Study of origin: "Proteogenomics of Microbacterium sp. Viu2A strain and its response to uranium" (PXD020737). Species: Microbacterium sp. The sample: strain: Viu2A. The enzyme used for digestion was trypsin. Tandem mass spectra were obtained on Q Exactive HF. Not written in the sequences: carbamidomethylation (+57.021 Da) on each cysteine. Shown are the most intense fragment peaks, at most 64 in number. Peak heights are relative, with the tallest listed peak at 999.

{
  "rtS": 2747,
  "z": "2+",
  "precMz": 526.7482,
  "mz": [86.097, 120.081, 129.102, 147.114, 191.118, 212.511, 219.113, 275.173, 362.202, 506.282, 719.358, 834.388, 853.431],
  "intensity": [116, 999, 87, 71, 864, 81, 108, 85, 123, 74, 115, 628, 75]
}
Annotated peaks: y1 = 147.114, y3 = 275.173, y4 = 362.202, y7 = 719.358, y8 = 834.388, b2 = 219.113, y1-18 = 129.102, a2 = 191.118, imm. L/I = 86.097, imm. F = 120.081
Shortlist:
- AFDDLESAGK [99%]
Mods: none
Chemical formula: C45H69N11O18
Precursor mass error: -0.3 ppm
Measured neutral mass: 1051.482 Da